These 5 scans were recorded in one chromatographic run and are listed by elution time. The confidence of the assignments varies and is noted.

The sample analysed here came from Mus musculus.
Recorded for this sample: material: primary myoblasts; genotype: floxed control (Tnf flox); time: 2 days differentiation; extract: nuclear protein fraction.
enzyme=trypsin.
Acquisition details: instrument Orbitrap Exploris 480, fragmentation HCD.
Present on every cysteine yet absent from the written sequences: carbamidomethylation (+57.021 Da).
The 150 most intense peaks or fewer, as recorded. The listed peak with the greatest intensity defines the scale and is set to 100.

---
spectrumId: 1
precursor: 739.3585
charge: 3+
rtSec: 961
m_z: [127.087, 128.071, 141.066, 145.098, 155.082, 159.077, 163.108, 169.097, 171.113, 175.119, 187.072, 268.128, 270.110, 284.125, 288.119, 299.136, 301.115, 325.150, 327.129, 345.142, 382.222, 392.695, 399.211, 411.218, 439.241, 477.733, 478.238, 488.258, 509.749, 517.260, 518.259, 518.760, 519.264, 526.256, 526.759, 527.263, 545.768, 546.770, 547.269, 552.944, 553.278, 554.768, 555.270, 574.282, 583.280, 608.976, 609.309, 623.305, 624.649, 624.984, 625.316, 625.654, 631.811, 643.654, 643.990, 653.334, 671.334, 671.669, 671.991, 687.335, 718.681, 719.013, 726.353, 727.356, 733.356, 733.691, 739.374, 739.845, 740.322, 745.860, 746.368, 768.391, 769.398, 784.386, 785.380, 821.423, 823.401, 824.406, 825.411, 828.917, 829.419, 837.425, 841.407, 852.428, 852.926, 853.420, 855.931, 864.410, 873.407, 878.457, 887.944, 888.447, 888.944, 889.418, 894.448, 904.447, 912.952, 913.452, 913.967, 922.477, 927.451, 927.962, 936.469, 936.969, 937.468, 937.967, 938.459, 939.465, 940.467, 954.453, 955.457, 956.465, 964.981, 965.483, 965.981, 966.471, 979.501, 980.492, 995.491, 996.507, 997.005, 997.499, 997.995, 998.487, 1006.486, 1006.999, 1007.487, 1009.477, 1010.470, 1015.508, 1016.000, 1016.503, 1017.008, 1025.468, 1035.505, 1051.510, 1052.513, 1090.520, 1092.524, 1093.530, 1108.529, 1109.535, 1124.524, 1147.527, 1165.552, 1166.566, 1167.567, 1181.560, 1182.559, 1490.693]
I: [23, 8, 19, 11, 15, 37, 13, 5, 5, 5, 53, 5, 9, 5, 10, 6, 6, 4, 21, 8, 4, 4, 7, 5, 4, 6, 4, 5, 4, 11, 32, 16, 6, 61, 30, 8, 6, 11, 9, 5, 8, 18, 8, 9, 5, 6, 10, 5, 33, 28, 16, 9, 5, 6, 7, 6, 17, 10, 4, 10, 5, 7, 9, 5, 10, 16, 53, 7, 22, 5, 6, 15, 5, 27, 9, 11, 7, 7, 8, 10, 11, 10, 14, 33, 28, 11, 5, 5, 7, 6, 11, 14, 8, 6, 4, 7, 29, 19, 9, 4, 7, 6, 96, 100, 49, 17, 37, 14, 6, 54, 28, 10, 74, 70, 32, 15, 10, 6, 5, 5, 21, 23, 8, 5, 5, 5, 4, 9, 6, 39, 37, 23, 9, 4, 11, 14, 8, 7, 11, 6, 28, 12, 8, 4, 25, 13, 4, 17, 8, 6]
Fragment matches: 517.260 = y5; 574.282 = y6; 687.335 = y7; 784.386 = y8; 392.695 = y8++; 841.407 = y9; 954.453 = y10; 477.733 = y10++; 1051.510 = y11; 526.256 = y11++; 1490.693 = y16; 745.860 = y16++; 852.428 = y18++; 887.944 = y19++; 936.469 = y20++; 964.981 = y21++; 643.654 = y21+++; 1015.508 = y22++; 187.072 = b2; 288.119 = b3; 345.142 = b4; 726.353 = b8; 823.401 = b9; 1009.477 = b11; 1108.529 = b12; 554.768 = b12++; 1165.552 = b13; 583.280 = b13++; 631.811 = b14++; 927.451 = y20-H2O++; 1006.486 = y22-H2O++; 270.110 = b3-H2O; 327.129 = b4-H2O; 1090.520 = b12-H2O; 545.768 = b12-H2O++; 1147.527 = b13-H2O; 623.305 = b14-NH3++; 159.077 = a2; 733.356 = precursor-H2O+++; 733.691 = precursor-NH3+++; 127.087 = int(GP-CO); 155.082 = int(GP); 169.097 = int(PA); 268.128 = int(GPP[+15.9949]); 284.125 = int(PGE); 299.136 = int(GP[+15.9949]AG); 325.150 = int(GPP[+15.9949]G); 382.222 = int(PAGR); 478.238 = y10++ isotope; 526.759 = y11++ isotope; 527.263 = y11++ 2nd isotope; 555.270 = b12++ isotope; 643.990 = y21+++ isotope; 727.356 = b8 isotope; 746.368 = y16++ isotope; 824.406 = b9 isotope; 852.926 = y18++ isotope; 853.420 = y18++ 2nd isotope; 888.447 = y19++ isotope; 888.944 = y19++ 2nd isotope; 936.969 = y20++ isotope; 937.468 = y20++ 2nd isotope; 937.967 = y20++ 3rd isotope; 955.457 = y10 isotope; 956.465 = y10 2nd isotope; 965.483 = y21++ isotope; 965.981 = y21++ 2nd isotope; 1052.513 = y11 isotope; 1109.535 = b12 isotope
Peptide call: GETGPAGRPGEVGPP[+15.9949]GPP[+15.9949]GP[+15.9949]AGEK, low, 50%; alternatively GETGPAGRPGEVGPP[+15.9949]GP[+15.9949]PGP[+15.9949]AGEK, very low, 20%
The fragments leave the site open.

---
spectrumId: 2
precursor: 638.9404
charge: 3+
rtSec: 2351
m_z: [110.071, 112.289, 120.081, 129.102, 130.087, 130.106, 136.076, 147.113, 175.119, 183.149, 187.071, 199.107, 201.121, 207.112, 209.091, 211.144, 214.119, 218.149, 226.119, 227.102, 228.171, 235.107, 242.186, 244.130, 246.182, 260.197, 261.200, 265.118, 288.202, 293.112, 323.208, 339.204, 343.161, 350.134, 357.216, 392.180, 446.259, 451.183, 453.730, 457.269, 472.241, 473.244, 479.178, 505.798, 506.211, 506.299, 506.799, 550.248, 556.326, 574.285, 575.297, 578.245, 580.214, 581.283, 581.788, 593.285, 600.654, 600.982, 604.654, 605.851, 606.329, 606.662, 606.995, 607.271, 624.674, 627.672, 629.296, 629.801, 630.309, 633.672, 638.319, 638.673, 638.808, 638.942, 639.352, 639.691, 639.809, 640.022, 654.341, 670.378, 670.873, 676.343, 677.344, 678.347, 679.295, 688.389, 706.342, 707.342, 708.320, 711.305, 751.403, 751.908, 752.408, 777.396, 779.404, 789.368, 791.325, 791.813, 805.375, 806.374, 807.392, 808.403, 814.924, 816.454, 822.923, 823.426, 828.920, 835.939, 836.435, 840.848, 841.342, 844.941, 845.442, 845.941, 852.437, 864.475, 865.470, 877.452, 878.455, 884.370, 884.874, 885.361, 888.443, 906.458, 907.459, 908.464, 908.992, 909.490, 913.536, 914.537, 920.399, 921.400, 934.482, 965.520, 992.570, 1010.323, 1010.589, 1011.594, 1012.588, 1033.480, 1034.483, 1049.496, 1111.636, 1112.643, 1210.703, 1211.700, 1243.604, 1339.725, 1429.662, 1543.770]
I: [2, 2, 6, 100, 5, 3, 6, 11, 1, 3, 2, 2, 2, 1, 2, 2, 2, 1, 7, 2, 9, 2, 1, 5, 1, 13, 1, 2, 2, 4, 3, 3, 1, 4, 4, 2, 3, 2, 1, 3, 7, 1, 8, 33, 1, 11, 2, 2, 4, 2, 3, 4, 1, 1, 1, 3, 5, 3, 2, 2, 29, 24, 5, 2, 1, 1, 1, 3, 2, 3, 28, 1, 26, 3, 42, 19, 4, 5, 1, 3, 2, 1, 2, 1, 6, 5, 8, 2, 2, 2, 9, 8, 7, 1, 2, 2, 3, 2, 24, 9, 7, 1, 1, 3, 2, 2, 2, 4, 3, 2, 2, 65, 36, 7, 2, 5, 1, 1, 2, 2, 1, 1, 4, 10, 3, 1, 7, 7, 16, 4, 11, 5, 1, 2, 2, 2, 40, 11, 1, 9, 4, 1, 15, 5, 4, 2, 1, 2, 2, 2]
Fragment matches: 147.113 = y1; 218.149 = y2; 711.305 = y12++; 791.325 = y13++; 840.848 = y14++; 884.370 = y15++; 235.107 = b2; 129.102 = y1-H2O; 130.087 = y1-NH3; 201.121 = y2-NH3; 207.112 = a2; 638.942 = precursor+++; 110.071 = imm H; 120.081 = imm F; 130.106 = y1-H2O isotope; 884.874 = y15++ isotope
Peptide call: FSVCVLGDQQHCDEAK, carrying a sodium ion in place of a proton (+21.982 Da) at an undetermined site, low, 40%

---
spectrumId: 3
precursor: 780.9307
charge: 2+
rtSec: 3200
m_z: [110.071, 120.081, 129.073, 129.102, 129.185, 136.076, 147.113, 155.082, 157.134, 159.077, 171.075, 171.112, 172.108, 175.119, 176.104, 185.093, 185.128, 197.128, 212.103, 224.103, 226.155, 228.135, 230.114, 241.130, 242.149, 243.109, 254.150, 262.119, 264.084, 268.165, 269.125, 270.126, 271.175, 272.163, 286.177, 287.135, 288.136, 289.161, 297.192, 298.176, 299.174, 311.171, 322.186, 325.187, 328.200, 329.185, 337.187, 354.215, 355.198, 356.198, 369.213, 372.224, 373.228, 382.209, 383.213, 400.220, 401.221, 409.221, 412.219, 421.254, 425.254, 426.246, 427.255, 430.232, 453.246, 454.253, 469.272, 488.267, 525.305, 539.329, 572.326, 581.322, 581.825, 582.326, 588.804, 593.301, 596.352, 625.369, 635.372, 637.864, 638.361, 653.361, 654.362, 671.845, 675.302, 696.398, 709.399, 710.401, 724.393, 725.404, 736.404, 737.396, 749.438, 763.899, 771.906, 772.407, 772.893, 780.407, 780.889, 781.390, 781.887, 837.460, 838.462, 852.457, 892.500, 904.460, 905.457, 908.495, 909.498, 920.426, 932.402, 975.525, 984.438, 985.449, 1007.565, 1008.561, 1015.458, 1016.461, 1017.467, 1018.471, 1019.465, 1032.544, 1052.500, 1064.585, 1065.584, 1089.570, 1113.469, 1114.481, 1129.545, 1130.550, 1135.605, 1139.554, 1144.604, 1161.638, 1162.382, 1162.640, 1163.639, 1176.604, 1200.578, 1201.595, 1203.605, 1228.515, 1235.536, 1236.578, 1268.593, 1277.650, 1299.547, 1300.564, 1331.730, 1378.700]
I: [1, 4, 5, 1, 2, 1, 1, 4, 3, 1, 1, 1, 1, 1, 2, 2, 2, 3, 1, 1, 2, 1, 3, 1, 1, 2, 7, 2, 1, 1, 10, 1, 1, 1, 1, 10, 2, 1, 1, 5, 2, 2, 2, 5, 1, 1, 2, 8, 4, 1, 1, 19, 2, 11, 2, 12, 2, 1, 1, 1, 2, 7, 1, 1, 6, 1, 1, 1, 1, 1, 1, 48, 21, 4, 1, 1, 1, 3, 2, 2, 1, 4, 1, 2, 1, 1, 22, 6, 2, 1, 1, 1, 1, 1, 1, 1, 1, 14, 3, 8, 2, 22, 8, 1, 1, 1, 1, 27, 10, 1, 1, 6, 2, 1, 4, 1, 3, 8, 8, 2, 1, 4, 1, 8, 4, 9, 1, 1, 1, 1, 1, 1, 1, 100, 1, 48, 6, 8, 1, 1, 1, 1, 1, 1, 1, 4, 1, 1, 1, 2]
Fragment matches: 175.119 = y1; 426.246 = y4; 539.329 = y5; 596.352 = y6; 709.399 = y7; 837.460 = y9; 908.495 = y10; 1007.565 = y11; 1064.585 = y12; 1161.638 = y13; 581.322 = y13++; 637.864 = y14++; 230.114 = b3; 287.135 = b4; 400.220 = b5; 653.361 = b8; 724.393 = b9; 852.457 = b11; 1135.605 = b14; 409.221 = y4-NH3; 1144.604 = y13-NH3; 212.103 = b3-H2O; 269.125 = b4-H2O; 382.209 = b5-H2O; 372.224 = a5; 625.369 = a8; 772.407 = precursor-NH3++; 155.082 = int(PG); 159.077 = int(TG); 171.075 = int(P[+15.9949]G); 171.112 = int(GL); 185.093 = int(AP[+15.9949]); 228.135 = int(GVA); 254.150 = int(PGV); 268.165 = int(GLP); 272.163 = int(TGL); 299.174 = int(VAGA); 325.187 = int(GLPG); 355.198 = int(AP[+15.9949]GL); 369.213 = int(TGLP); 453.246 = int(PGVAGA); 270.126 = b4-H2O isotope; 288.136 = b4 isotope; 373.228 = a5 isotope; 383.213 = b5-H2O isotope; 401.221 = b5 isotope; 454.253 = int(PGVAGA) isotope; 581.825 = y13++ isotope; 582.326 = y13++ 2nd isotope; 638.361 = y14++ isotope; 654.362 = b8 isotope; 710.401 = y7 isotope; 838.462 = y9 isotope; 909.498 = y10 isotope; 1008.561 = y11 isotope; 1065.584 = y12 isotope; 1162.640 = y13 isotope; 1163.639 = y13 2nd isotope
Peptide call: GATGLPGVAGAP[+15.9949]GLPGPR, medium, 75%

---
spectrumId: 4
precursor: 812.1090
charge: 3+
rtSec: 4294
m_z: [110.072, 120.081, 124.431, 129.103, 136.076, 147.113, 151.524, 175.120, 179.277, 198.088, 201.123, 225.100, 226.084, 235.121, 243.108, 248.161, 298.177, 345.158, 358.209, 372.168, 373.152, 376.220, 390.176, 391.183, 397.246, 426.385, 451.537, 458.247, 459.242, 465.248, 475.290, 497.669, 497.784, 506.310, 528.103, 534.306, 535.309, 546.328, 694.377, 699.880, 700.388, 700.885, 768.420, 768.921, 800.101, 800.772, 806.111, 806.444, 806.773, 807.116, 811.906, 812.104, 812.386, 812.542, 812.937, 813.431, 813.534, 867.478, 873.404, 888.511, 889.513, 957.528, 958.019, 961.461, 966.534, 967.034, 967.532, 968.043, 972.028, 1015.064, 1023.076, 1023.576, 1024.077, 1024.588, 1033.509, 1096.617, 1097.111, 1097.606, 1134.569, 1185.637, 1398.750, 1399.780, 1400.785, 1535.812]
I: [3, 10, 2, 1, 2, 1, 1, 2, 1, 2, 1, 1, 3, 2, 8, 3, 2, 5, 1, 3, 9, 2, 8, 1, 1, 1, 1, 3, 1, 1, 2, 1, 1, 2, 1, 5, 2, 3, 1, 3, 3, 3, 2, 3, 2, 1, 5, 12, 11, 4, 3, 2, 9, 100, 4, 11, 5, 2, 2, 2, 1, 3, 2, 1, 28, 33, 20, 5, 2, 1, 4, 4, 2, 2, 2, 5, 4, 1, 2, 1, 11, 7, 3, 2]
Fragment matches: 147.113 = y1; 248.161 = y2; 376.220 = y3; 475.290 = y4; 546.328 = y5; 888.511 = y8; 1398.750 = y13; 699.880 = y13++; 1535.812 = y14; 768.420 = y14++; 867.478 = y16++; 966.534 = y18++; 1023.076 = y19++; 1096.617 = y20++; 243.108 = b2; 390.176 = b3; 129.103 = y1-H2O; 358.209 = y3-H2O; 957.528 = y18-H2O++; 225.100 = b2-H2O; 226.084 = b2-NH3; 372.168 = b3-H2O; 373.152 = b3-NH3; 806.111 = precursor-H2O+++; 806.444 = precursor-NH3+++; 812.104 = precursor+++; 201.123 = int(TV); 235.121 = int(HP); 298.177 = int(PTV); 397.246 = int(PTVV); 534.306 = int(PTVVH); 110.072 = imm H; 120.081 = imm F; 391.183 = b3 isotope; 535.309 = int(PTVVH) isotope; 768.921 = y14++ isotope; 806.773 = precursor-NH3+++ isotope; 889.513 = y8 isotope; 967.034 = y18++ isotope; 967.532 = y18++ 2nd isotope; 968.043 = y18++ 3rd isotope; 1023.576 = y19++ isotope; 1024.077 = y19++ 2nd isotope; 1024.588 = y19++ 3rd isotope; 1097.111 = y20++ isotope; 1097.606 = y20++ 2nd isotope
Peptide call: QNFLPTVVHPGDLQTQLAVQTK, high, 99%
Theoretical neutral mass: 2433.3016 Da
Error: +1.5 ppm
Bond coverage: 12 of 21

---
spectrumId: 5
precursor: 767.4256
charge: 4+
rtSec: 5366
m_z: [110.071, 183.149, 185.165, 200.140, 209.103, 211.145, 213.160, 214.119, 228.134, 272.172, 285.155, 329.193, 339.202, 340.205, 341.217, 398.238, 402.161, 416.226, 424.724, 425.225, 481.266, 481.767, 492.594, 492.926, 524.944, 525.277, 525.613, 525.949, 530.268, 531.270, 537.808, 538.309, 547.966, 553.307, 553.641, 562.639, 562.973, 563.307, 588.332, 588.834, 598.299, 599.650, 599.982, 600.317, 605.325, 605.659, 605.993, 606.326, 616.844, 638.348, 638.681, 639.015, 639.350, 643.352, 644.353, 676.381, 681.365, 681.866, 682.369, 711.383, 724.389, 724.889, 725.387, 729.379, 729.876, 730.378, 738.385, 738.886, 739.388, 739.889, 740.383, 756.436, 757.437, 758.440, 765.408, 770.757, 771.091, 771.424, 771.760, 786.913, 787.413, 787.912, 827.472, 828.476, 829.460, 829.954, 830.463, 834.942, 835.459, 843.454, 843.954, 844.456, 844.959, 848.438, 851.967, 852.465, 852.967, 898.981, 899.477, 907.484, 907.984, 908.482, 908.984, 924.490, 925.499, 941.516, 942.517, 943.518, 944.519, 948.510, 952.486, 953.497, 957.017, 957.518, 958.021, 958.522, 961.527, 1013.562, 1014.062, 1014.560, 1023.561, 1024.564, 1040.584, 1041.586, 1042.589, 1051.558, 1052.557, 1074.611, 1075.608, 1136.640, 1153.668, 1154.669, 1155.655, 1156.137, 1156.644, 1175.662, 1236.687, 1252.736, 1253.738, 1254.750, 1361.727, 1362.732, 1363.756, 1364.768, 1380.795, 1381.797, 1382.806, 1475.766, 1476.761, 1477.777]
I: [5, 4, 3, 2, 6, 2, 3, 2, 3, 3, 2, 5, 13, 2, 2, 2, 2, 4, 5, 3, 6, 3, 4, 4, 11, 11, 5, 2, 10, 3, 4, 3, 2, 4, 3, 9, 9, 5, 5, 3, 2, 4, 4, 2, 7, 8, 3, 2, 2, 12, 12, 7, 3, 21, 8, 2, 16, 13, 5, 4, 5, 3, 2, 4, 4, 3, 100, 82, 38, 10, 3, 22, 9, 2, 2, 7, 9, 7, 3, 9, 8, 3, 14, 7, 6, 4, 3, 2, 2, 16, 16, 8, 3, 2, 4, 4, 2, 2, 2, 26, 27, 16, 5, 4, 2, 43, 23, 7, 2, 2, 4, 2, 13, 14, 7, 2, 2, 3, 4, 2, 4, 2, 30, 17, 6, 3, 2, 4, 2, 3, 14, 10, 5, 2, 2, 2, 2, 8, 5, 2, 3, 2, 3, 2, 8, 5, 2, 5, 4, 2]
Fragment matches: 272.172 = y2; 329.193 = y3; 416.226 = y4; 530.268 = y5; 643.352 = y6; 756.436 = y7; 827.472 = y8; 941.516 = y9; 1040.584 = y10; 1153.668 = y11; 1252.736 = y12; 1380.795 = y13; 209.103 = b2; 598.299 = b5; 711.383 = b6; 848.438 = b7; 424.724 = b7++; 961.527 = b8; 481.266 = b8++; 1074.611 = b9; 537.808 = b9++; 1175.662 = b10; 588.332 = b10++; 616.844 = b11++; 1361.727 = b12; 681.365 = b12++; 1475.766 = b13; 738.385 = b13++; 492.594 = b13+++; 786.913 = b14++; 524.944 = b14+++; 843.454 = b15++; 562.639 = b15+++; 907.484 = b16++; 605.325 = b16+++; 957.017 = b17++; 638.348 = b17+++; 1013.562 = b18++; 770.757 = b21+++; 924.490 = y9-NH3; 1023.561 = y10-NH3; 1136.640 = y11-NH3; 729.379 = b13-H2O++; 729.876 = b13-NH3++; 834.942 = b15-NH3++; 948.510 = b17-NH3++; 183.149 = int(PL-CO); 185.165 = int(VL-CO); 200.140 = int(QV-CO); 211.145 = int(PL); 213.160 = int(VL); 214.119 = int(VN); 228.134 = int(QV); 285.155 = int(VNA); 339.202 = int(PLQ); 341.217 = int(LQV); 398.238 = int(LVNA); 402.161 = int(TGEN); 110.071 = imm H; 340.205 = int(PLQ) isotope; 425.225 = b7++ isotope; 481.767 = b8++ isotope; 492.926 = b13+++ isotope; 525.277 = b14+++ isotope; 525.613 = b14+++ 2nd isotope; 525.949 = b14+++ 3rd isotope; 531.270 = y5 isotope; 538.309 = b9++ isotope; 562.973 = b15+++ isotope; 563.307 = b15+++ 2nd isotope; 588.834 = b10++ isotope; 605.659 = b16+++ isotope; 605.993 = b16+++ 2nd isotope; 606.326 = b16+++ 3rd isotope; 638.681 = b17+++ isotope; 639.015 = b17+++ 2nd isotope; 639.350 = b17+++ 3rd isotope; 644.353 = y6 isotope; 681.866 = b12++ isotope; 682.369 = b12++ 2nd isotope; 730.378 = b13-NH3++ isotope; 738.886 = b13++ isotope; 739.388 = b13++ 2nd isotope; 739.889 = b13++ 3rd isotope; 757.437 = y7 isotope; 758.440 = y7 2nd isotope; 771.091 = b21+++ isotope; 771.424 = b21+++ 2nd isotope; 771.760 = b21+++ 3rd isotope; 787.413 = b14++ isotope; 787.912 = b14++ 2nd isotope; 828.476 = y8 isotope; 843.954 = b15++ isotope; 844.456 = b15++ 2nd isotope; 844.959 = b15++ 3rd isotope; 907.984 = b16++ isotope; 908.482 = b16++ 2nd isotope; 908.984 = b16++ 3rd isotope; 925.499 = y9-NH3 isotope; 942.517 = y9 isotope; 943.518 = y9 2nd isotope; 944.519 = y9 3rd isotope; 957.518 = b17++ isotope; 958.021 = b17++ 2nd isotope; 958.522 = b17++ 3rd isotope; 1014.062 = b18++ isotope; 1014.560 = b18++ 2nd isotope; 1024.564 = y10-NH3 isotope; 1041.586 = y10 isotope; 1042.589 = y10 2nd isotope; 1075.608 = b9 isotope; 1154.669 = y11 isotope; 1253.738 = y12 isotope; 1254.750 = y12 2nd isotope; 1362.732 = b12 isotope; 1381.797 = y13 isotope; 1382.806 = y13 2nd isotope; 1476.761 = b13 isotope; 1477.777 = b13 2nd isotope
Peptide call: HAFEIIHLLTGENPLQVLVNAIINSGPR via the M+1 peak, fairly high, 90%
Theoretical neutral mass: 3064.6822 Da
Bond coverage: 23 of 27